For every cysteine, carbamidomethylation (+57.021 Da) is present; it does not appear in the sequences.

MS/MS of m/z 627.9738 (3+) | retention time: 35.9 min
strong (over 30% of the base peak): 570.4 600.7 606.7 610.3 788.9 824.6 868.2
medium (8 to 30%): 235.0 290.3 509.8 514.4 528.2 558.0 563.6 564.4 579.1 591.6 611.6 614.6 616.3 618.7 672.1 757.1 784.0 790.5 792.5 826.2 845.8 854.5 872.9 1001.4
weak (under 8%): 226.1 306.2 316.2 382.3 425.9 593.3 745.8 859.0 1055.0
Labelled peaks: 290.3 -> y2 +DR | 1001.4 -> y9 | 558.0 -> y10^2+ +I | 614.6 -> y11^2+ +L | 672.1 -> y12^2+ +D | 745.8 -> y13^2+ +M[Oxidation] | 788.9 -> y14^2+ +S | 824.6 -> y15^2+ +A | 868.2 -> y16^2+ +S | 579.1 -> y16^3+ | 235.0 -> b2 +M[Oxidation]S | 306.2 -> b3 +A | 854.5 -> b16^2+ | 859.0 -> y16-18^2+
Peptide call: M[Oxidation]SASM[Oxidation]DLIGQVLGKEDR 99%
Molecular formula: C76H132N22O29S2
Monoisotopic mass: 1880.8972 Da
Precursor error: +1.3 ppm
Matched intensity: 38%
Backbone bonds with an ion: 10 of 16
Measured neutral mass: 1880.900 Da

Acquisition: Species listed for the study: Acetobacterium wieringae and Anaerotignum neopropionicum DSM 3847. Sample conditions: strain: Acetobacterium wieringae strain JM + Anaerotignum neopropionicum DSM 3847; material: cell pellet; treatment: carbon monoxide with 20 mM acetate; medium: basal medium with 1 mM formate, 0.1 g/L yeast extract, 20 mM acetate, CO/N2/CO2 (50:30:20) headspace; time: day 15; extract: SDS lysate, in-gel trypsin digest; fraction: gel slice 2. Digestion: trypsin. Spectra were acquired by CID fragmentation; the instrument was LTQ Orbitrap. Fragment masses are of low resolution, good to about 0.5 m/z.